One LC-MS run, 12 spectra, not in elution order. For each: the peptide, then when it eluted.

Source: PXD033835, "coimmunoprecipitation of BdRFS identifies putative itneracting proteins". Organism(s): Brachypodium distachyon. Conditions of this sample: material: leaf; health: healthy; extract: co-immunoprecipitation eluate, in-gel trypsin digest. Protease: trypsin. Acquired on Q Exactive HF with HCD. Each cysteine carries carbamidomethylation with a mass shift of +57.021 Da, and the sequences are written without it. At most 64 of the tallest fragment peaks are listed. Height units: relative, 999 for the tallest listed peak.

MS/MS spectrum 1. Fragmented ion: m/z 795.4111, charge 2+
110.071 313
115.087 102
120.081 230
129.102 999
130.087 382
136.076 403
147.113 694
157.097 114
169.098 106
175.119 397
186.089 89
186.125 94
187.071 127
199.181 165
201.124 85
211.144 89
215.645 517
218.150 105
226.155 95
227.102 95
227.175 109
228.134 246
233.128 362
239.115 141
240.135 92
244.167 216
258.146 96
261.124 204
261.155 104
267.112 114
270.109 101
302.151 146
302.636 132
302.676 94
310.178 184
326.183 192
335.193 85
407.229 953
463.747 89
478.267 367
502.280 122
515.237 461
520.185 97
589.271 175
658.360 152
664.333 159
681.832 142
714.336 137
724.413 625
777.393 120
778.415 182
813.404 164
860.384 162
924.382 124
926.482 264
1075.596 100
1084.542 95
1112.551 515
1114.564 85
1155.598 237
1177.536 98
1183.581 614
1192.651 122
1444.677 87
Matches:
1. RGWDAQVLGEAPYK (prob. 0.99)
Fragment matches: 129.102 -> y1-H2O | 130.087 -> y1-NH3 | 136.076 -> imm Y | 147.113 -> y1 | 310.178 -> y2 | 407.229 -> y3 | 463.747 -> b8++ | 478.267 -> y4 | 515.237 -> b4 | 664.333 -> y6 | 714.336 -> b6 | 813.404 -> b7 | 926.482 -> b8 | 1075.596 -> y10 | 1112.551 -> b10 | 1155.598 -> a11 | 1183.581 -> b11
Recorded at 18.7 min

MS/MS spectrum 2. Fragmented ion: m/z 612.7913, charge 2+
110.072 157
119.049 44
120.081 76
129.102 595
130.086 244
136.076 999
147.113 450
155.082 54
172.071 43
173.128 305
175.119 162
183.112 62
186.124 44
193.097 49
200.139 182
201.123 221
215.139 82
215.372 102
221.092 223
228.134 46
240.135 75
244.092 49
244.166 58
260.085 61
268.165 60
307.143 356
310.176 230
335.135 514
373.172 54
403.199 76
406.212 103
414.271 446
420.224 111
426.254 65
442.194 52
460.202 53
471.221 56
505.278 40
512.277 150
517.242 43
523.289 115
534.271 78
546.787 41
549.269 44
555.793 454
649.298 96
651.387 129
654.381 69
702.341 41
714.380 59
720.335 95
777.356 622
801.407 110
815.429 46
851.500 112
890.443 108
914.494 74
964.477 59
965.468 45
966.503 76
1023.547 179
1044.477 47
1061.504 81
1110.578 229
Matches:
1. YGNIGADQVCK (prob. 0.99)
Fragment matches: 129.102 -> y1-H2O | 130.086 -> y1-NH3 | 136.076 -> imm Y | 147.113 -> y1 | 172.071 -> int. GN | 193.097 -> a2 | 200.139 -> int. NI-CO | 221.092 -> b2 | 228.134 -> int. NI | 244.092 -> int. DQ | 307.143 -> y2 | 335.135 -> b3 | 406.212 -> y3 | 517.242 -> y4-NH3 | 534.271 -> y4 | 649.298 -> y5 | 720.335 -> y6 | 777.356 -> y7 | 890.443 -> y8 | 1044.477 -> y10-NH3 | 1061.504 -> y10
Likely also present: ISGDSLKNVYK [z=2] - 201.123 -> b2 | 310.176 -> y2 | 373.172 -> b4 | 460.202 -> b5 | 523.289 -> y4 | 651.387 -> y5 | 815.429 -> b8 | 851.500 -> y7 | 914.494 -> b9 | 1023.547 -> y9 | 1110.578 -> y10
Recorded at 9.0 min

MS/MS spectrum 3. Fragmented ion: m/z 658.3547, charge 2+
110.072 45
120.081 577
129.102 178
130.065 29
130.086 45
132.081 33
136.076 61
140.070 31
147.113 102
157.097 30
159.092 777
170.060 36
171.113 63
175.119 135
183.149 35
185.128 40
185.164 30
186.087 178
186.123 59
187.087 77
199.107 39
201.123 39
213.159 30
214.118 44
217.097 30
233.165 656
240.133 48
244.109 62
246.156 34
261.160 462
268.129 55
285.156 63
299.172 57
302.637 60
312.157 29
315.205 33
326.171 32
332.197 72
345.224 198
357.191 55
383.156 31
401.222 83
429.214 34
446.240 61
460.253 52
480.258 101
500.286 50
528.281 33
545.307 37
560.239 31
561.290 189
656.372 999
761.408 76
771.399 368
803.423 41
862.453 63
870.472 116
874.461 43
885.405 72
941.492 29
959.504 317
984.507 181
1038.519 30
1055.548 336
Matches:
1. FLANVDPVDVAR (prob. 0.99)
Fragment matches: 120.081 -> imm F | 171.113 -> int. VA | 175.119 -> y1 | 185.128 -> int. LA | 186.087 -> int. AN | 186.123 -> int. NV-CO | 214.118 -> int. NV | 233.165 -> a2 | 246.156 -> y2 | 261.160 -> b2 | 285.156 -> int. ANV | 299.172 -> int. LAN | 312.157 -> int. VDP | 332.197 -> b3 | 345.224 -> y3 | 429.214 -> b4-NH3 | 446.240 -> b4 | 460.253 -> y4 | 528.281 -> y10++ | 545.307 -> b5 | 656.372 -> y6 | 771.399 -> y7 | 870.472 -> y8 | 984.507 -> y9 | 1038.519 -> y10-NH3 | 1055.548 -> y10
Recorded at 21.4 min

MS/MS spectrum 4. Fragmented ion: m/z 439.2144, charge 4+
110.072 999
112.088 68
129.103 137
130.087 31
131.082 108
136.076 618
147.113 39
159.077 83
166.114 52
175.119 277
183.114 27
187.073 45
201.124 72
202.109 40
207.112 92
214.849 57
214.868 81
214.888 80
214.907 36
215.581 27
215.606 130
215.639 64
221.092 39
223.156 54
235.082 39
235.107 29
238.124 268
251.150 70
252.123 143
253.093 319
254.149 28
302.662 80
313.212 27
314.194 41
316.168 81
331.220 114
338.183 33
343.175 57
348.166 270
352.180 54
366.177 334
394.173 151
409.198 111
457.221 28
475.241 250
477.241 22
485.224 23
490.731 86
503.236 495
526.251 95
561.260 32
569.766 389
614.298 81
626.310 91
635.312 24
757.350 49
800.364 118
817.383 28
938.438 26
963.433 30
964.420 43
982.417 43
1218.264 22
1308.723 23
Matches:
1. HDLHISAYGEGNERR (prob. 0.99)
Fragment matches: 110.072 -> imm H | 112.088 -> imm R-NH3 | 131.082 -> int. SA-CO | 136.076 -> imm Y | 159.077 -> int. SA | 166.114 -> y2++ | 175.119 -> y1 | 183.114 -> int. IS-H2O | 187.073 -> int. GE | 201.124 -> int. IS | 207.112 -> int. AY-CO | 221.092 -> int. YG | 223.156 -> int. LH-CO | 235.082 -> b2-H2O | 235.107 -> int. AY | 251.150 -> int. LH | 252.123 -> b4++ | 253.093 -> b2 | 313.212 -> y2-H2O | 314.194 -> y2-NH3 | 316.168 -> y5++ | 331.220 -> y2 | 338.183 -> a3 | 343.175 -> b6-H2O++ | 348.166 -> b3-H2O | 352.180 -> b6++ | 366.177 -> b3 | 409.198 -> y7++ | 475.241 -> a4 | 485.224 -> b4-H2O | 490.731 -> y8++ | 503.236 -> b4 | 526.251 -> y9++ | 569.766 -> y10++ | 614.298 -> y5-NH3 | 626.310 -> y11++ | 800.364 -> y7-NH3 | 963.433 -> y8-NH3
Recorded at 5.9 min

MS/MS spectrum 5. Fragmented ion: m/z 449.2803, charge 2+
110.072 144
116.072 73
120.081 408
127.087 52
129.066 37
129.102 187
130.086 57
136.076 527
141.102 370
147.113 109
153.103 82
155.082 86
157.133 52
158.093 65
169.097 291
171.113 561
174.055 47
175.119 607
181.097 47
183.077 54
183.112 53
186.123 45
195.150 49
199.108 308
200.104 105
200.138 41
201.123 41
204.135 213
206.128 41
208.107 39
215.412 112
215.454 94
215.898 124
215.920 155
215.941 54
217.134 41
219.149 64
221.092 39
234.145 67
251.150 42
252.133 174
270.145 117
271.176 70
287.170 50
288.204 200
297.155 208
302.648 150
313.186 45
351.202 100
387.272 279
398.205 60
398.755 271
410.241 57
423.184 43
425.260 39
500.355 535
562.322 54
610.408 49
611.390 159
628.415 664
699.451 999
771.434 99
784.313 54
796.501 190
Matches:
1. TPAQLVLR (prob. 0.99)
Fragment matches: 141.102 -> int. PA-CO | 158.093 -> y1-NH3 | 169.097 -> int. PA | 171.113 -> a2 | 175.119 -> y1 | 181.097 -> b2-H2O | 199.108 -> b2 | 200.104 -> int. AQ | 252.133 -> b3-H2O | 270.145 -> b3 | 271.176 -> y2-NH3 | 288.204 -> y2 | 297.155 -> int. PAQ | 313.186 -> int. AQL | 387.272 -> y3 | 398.205 -> b4 | 398.755 -> y7++ | 410.241 -> int. PAQL | 500.355 -> y4 | 611.390 -> y5-NH3 | 628.415 -> y5 | 699.451 -> y6 | 796.501 -> y7
Recorded at 14.7 min

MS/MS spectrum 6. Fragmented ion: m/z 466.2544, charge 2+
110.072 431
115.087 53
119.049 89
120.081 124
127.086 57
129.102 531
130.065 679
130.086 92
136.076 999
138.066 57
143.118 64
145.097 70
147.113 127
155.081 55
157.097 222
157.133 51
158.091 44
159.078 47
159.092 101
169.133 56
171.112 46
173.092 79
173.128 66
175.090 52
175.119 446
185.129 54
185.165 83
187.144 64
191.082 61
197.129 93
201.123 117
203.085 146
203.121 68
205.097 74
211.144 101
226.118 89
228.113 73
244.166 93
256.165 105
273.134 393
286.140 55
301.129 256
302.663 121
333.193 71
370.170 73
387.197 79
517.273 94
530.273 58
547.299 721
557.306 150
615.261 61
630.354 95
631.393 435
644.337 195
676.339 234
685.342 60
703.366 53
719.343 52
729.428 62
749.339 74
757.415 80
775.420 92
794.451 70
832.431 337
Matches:
1. VGVEPQFR (prob. 0.99)
Fragment matches: 120.081 -> imm F | 129.102 -> a2 | 157.097 -> b2 | 158.091 -> y1-NH3 | 175.119 -> y1 | 256.165 -> b3 | 286.140 -> int. GVE | 530.273 -> y4-NH3 | 547.299 -> y4 | 676.339 -> y5 | 832.431 -> y7
Recorded at 10.1 min

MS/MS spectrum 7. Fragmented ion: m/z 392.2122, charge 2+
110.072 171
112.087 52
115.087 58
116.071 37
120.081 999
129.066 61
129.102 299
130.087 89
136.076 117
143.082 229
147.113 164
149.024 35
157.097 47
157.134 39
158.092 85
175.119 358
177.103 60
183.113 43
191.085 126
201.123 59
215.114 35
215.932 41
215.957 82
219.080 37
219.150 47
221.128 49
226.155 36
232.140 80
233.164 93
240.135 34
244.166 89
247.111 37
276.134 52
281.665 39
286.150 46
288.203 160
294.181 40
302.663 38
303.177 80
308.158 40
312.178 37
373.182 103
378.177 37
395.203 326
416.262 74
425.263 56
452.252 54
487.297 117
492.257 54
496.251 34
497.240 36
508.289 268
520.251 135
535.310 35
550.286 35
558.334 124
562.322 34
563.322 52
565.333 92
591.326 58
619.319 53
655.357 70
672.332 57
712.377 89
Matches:
1. AGFLYGR (prob. 0.99)
Fragment matches: 112.087 -> imm R-NH3 | 120.081 -> imm F | 129.066 -> b2 | 136.076 -> imm Y | 158.092 -> y1-NH3 | 175.119 -> y1 | 215.114 -> y2-NH3 | 232.140 -> y2 | 276.134 -> b3 | 378.177 -> y3-NH3 | 395.203 -> y3 | 508.289 -> y4 | 655.357 -> y5 | 712.377 -> y6
Likely also present: TRDFVAALQR [z=3] - 303.177 -> y2 | 373.182 -> b3 | 416.262 -> y3 | 487.297 -> y4 | 520.251 -> b4 | 558.334 -> y5 | 619.319 -> b5
Recorded at 10.8 min

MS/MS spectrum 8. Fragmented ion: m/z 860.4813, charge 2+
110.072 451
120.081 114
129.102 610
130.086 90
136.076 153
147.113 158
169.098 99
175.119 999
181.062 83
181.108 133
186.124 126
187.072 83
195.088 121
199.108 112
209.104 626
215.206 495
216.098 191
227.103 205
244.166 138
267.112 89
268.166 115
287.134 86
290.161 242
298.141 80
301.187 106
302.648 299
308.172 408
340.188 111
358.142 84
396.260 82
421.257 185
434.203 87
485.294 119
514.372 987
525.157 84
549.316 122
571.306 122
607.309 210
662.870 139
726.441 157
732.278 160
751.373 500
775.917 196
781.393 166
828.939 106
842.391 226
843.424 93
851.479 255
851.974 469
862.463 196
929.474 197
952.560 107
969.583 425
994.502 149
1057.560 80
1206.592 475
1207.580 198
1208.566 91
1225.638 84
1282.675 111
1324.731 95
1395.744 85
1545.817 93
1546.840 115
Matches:
1. HAVLGASDSRPDLILR (prob. 0.99)
Fragment matches: 110.072 -> imm H | 175.119 -> y1 | 181.108 -> a2 | 209.104 -> b2 | 216.098 -> int. GAS | 290.161 -> b3-H2O | 308.172 -> b3 | 421.257 -> b4 | 485.294 -> y8++ | 514.372 -> y4 | 549.316 -> b6 | 726.441 -> y6 | 751.373 -> b8 | 851.479 -> precursor-H2O++ | 851.974 -> precursor-NH3++ | 952.560 -> y8-NH3 | 969.583 -> y8 | 994.502 -> b10 | 1206.592 -> b12 | 1225.638 -> y11-NH3 | 1282.675 -> y12-NH3 | 1395.744 -> y13-NH3 | 1545.817 -> b15
Recorded at 16.4 min

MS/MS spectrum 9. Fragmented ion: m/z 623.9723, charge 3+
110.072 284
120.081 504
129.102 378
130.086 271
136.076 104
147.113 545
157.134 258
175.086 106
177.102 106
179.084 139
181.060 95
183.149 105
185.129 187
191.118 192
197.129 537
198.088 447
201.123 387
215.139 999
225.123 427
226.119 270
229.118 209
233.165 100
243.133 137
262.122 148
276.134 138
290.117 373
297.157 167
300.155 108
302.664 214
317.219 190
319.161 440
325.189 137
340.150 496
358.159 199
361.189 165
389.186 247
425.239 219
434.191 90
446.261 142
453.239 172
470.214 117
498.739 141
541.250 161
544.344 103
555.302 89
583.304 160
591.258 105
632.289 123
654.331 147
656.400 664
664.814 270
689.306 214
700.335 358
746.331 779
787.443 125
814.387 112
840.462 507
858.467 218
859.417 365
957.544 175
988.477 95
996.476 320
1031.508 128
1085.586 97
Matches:
1. ELDLAGFQHLGGPTDGDK (prob. 0.99)
Fragment matches: 110.072 -> imm H | 120.081 -> imm F | 129.102 -> y1-H2O | 130.086 -> y1-NH3 | 147.113 -> y1 | 157.134 -> int. LA-CO | 185.129 -> int. LA | 201.123 -> int. LD-CO | 215.139 -> a2 | 225.123 -> b2-H2O | 229.118 -> int. LD | 243.133 -> b2 | 276.134 -> int. FQ | 300.155 -> int. DLA | 319.161 -> y3 | 325.189 -> int. LGGP | 340.150 -> b3-H2O | 358.159 -> b3 | 434.191 -> y4 | 453.239 -> b4-H2O | 470.214 -> int. GFQH | 498.739 -> y10++ | 632.289 -> y6 | 664.814 -> y13++ | 689.306 -> y7 | 700.335 -> y14++ | 746.331 -> y8 | 814.387 -> y16++ | 859.417 -> y9 | 996.476 -> y10
Recorded at 21.8 min

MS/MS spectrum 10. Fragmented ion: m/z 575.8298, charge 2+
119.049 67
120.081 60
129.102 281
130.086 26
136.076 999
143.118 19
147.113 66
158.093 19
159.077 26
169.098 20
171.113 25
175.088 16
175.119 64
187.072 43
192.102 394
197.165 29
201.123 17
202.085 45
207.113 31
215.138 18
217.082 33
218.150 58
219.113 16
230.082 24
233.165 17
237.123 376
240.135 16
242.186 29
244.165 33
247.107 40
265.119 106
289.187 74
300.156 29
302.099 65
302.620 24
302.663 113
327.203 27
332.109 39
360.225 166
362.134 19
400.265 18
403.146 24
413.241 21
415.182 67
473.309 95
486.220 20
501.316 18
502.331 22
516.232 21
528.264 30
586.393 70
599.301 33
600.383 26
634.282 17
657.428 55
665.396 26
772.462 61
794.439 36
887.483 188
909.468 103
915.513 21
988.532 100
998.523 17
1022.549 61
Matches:
1. KLDEYLLTR (prob. 0.99)
Fragment matches: 136.076 -> imm Y | 158.093 -> y1-NH3 | 175.119 -> y1 | 242.186 -> b2 | 502.331 -> y4 | 665.396 -> y5 | 794.439 -> y6 | 909.468 -> y7 | 1022.549 -> y8
Likely also present: YTDDALIAAAK [z=2] - 147.113 -> y1 | 218.150 -> y2 | 265.119 -> b2 | 289.187 -> y3 | 360.225 -> y4 | 473.309 -> y5 | 586.393 -> y6 | 657.428 -> y7 | 887.483 -> y9 | 988.532 -> y10
Recorded at 16.0 min

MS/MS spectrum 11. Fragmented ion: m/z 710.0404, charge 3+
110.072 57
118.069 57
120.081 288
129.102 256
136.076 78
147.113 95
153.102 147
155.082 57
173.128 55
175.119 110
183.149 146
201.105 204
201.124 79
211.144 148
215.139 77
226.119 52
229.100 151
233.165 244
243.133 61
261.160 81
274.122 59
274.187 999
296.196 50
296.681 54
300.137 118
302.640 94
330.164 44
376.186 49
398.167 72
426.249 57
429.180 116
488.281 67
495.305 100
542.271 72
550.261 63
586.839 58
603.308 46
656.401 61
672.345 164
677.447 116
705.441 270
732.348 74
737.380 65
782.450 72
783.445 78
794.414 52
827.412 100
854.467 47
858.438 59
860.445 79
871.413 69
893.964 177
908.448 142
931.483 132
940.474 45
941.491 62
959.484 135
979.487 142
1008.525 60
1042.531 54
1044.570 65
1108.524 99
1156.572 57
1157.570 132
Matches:
1. IPMAEIDADKLAKEDVDVR (prob. 0.99)
Fragment matches: 175.119 -> y1 | 183.149 -> a2 | 211.144 -> b2 | 274.187 -> y2 | 300.137 -> int. PMA | 429.180 -> int. PMAE | 488.281 -> y4 | 542.271 -> b5 | 586.839 -> y10++ | 603.308 -> y5 | 672.345 -> y18+++ | 732.348 -> y6 | 737.380 -> y13++ | 858.438 -> y15++ | 860.445 -> y7 | 893.964 -> y16++ | 931.483 -> y8 | 959.484 -> y17++ | 1044.570 -> y9
Recorded at 19.5 min

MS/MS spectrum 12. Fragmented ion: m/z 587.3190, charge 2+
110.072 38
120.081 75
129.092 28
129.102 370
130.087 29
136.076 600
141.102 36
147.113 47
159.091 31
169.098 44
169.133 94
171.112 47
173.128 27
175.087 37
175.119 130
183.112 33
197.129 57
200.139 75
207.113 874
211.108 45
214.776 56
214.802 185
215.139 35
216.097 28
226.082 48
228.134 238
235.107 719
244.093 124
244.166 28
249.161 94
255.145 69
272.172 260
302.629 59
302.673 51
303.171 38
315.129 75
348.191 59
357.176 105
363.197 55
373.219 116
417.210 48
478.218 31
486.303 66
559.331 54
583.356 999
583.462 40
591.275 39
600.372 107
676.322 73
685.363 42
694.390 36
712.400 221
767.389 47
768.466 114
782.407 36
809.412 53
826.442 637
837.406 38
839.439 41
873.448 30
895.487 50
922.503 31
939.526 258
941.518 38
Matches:
1. AYINEPITPR (prob. 0.99)
Fragment matches: 136.076 -> imm Y | 175.119 -> y1 | 197.129 -> int. IT-H2O | 200.139 -> int. IN-CO | 207.113 -> a2 | 215.139 -> int. IT | 216.097 -> int. NE-CO | 226.082 -> int. NE-H2O | 228.134 -> int. IN | 235.107 -> b2 | 244.093 -> int. NE | 255.145 -> y2-NH3 | 272.172 -> y2 | 348.191 -> b3 | 357.176 -> int. INE | 373.219 -> y3 | 486.303 -> y4 | 583.356 -> y5 | 591.275 -> b5 | 694.390 -> y6-H2O | 712.400 -> y6 | 809.412 -> y7-NH3 | 826.442 -> y7 | 922.503 -> y8-NH3 | 939.526 -> y8
Recorded at 15.1 min